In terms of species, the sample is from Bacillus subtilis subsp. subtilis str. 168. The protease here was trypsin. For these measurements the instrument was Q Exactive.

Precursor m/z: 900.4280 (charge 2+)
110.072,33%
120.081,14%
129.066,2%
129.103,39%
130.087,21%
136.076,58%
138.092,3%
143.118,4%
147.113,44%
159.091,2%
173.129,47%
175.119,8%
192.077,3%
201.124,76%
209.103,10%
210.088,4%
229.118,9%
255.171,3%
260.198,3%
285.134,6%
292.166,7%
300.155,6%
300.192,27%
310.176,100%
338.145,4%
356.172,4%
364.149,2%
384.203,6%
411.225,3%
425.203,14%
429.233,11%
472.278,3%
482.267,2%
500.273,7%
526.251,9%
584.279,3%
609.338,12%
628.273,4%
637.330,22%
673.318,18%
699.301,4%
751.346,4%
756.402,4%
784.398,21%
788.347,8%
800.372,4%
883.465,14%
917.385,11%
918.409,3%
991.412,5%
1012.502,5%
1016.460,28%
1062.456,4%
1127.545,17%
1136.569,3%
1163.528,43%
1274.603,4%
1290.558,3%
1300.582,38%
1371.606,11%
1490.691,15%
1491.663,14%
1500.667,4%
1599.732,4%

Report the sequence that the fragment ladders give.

The neutral mass of the precursor (m/z 900.4280, 2+) is 1798.841 Da.

In the y series, reading runs from the C-terminus and begins at water plus a proton (19.018):
y1 147.113: +128.095 = K
y2 310.176: +163.063 = Y
y3 425.203: +115.027 = D
y4 526.251: +101.048 = T
y5 673.318: +147.067 = F
y6 788.347: +115.029 = D
y7 917.385: +129.038 = E
y8 1016.460: +99.075 = V
y9 1163.528: +147.068 = F
y10 1300.582: +137.054 = H
y11 1371.606: +71.024 = A
y12 1500.667: +129.061 = E
y13 1599.732: +99.065 = V
Gap between the last y ion and the whole peptide (MH+): 200.12 = a gap that may be L/I + S, or T + V (this step gives no order)

b fragments, read from the N-terminus, starting with one proton (1.007):
b2 201.124: +200.117 = a gap that may be L/I + S, or T + V (this step gives no order)
b3 300.192: +99.068 = V
b4 429.233: +129.041 = E
b5 500.273: +71.040 = A
b6 637.330: +137.057 = H
b7 784.398: +147.068 = F
b8 883.465: +99.067 = V
b9 1012.502: +129.037 = E
b10 1127.545: +115.043 = D
b11 1274.603: +147.058 = F
b13 1490.691: +216.088 = a gap that may be C + L/I, or D + T, or E + S (this step gives no order)
Mass difference, last b ion to MH+ minus H2O: 291.15 = a gap that may be K + Y (this step gives no order)

The steps fix <gap 200.117>VEAHFVEDFTDYK, where a mass stands for residues that they leave open.

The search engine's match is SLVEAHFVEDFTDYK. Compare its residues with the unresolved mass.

200.117: SL, 200.116 by calculation
Total: 1798.841 Da calculated, 1798.841 Da from the precursor.

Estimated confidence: 0.99
Fragment ions: 110.072 (immonium H), 120.081 (immonium F), 129.103 (y1-H2O), 130.087 (y1-NH3), 136.076 (immonium Y), 147.113 (y1), 173.129 (a2), 201.124 (b2), 209.103 (int. AH), 229.118 (int. VE), 285.134 (int. HF), 292.166 (y2-H2O), 300.155 (int. VEA), 300.192 (b3), 310.176 (y2), 338.145 (int. EAH), 356.172 (int. AHF), 364.149 (int. DFT), 384.203 (int. HFV), 411.225 (b4-H2O), 425.203 (y3), 429.233 (b4), 472.278 (a5), 482.267 (b5-H2O), 500.273 (b5), 526.251 (y4), 609.338 (a6), 637.330 (b6), 673.318 (y5), 756.402 (a7), 784.398 (b7), 788.347 (y6), 800.372 (y13++), 883.465 (b8), 917.385 (y7), 1012.502 (b9), 1016.460 (y8), 1127.545 (b10), 1163.528 (y9), 1274.603 (b11), 1300.582 (y10), 1371.606 (y11), 1490.691 (b13), 1500.667 (y12), 1599.732 (y13)